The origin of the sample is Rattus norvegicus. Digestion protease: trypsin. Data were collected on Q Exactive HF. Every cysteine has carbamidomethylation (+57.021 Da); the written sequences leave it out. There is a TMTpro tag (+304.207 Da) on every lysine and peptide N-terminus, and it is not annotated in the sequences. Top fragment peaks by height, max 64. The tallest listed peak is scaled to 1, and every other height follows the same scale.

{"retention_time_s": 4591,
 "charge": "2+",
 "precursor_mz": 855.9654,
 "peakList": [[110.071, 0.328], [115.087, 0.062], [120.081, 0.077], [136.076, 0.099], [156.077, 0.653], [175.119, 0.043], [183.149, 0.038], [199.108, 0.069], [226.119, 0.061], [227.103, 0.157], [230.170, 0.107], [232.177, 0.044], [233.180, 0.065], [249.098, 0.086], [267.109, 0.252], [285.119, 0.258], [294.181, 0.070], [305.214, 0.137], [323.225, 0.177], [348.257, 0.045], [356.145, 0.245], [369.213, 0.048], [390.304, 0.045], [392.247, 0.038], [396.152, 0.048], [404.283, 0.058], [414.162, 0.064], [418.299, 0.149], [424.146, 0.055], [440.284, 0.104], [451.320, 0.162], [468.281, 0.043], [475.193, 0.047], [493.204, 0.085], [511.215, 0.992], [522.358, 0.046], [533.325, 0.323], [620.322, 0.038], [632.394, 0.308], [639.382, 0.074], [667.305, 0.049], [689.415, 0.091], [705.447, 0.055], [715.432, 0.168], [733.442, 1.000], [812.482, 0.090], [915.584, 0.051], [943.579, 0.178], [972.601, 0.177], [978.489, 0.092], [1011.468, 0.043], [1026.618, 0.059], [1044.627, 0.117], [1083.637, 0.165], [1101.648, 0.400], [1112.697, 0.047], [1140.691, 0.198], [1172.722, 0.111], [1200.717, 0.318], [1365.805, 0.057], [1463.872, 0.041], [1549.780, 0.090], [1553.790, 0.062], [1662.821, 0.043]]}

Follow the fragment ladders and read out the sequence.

Neutral mass 1709.916 Da (precursor m/z 855.9654, 2+).

The y ions, taken from the C-terminus, build up from water plus a proton (19.018):
y1 156.077: +137.059 = H
y2 285.119: +129.042 = E
y3 414.162: +129.043 = E
y4 511.215: +97.053 = P
y? 667.305: +156.090 = a gap that could be R, or G + V
y? 978.489: +311.184 = a gap of unknown composition
Last y ion to MH+: 732.43 = a gap of unknown composition

b-ion series, N-terminus onward, starting at 1.007 (a proton):
b1 418.299: +417.292 = L/I with the terminal +304.21
b2 533.325: +115.026 = D
b3 632.394: +99.069 = V
b4 733.442: +101.048 = T
b6 943.579: +210.137 = a gap that could be L/I + P
b7 1044.627: +101.048 = T
b8 1101.648: +57.021 = G
b9 1200.717: +99.069 = V

What the steps support is LDVT[210.137 Da]TGVPEEH; they leave the rest open. Mass does not tell L from I, so L stands for either.

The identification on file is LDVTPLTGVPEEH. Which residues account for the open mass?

210.137: PL, 210.137 by calculation
The whole peptide comes to 1709.916 Da, against 1709.916 measured.

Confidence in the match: firm, 99%
Peak identities:
110.07: imm. H
156.08: y1
199.11: int TP
227.10: int PE
267.11: y2-H2O
285.12: y2
305.21: whole tag
356.15: int PEE
369.21: int PLTG
390.30: a1
396.15: y3-H2O
414.16: y3
418.30: b1
468.28: int PLTGV
493.20: y4-H2O
511.22: y4
533.33: b2
632.39: b3
667.31: y6
705.45: a4
715.43: b4-H2O
733.44: b4
812.48: b5-H2O
915.58: a6
943.58: b6
978.49: y9
1026.62: b7-H2O
1044.63: b7
1083.64: b8-H2O
1101.65: b8
1172.72: a9
1200.72: b9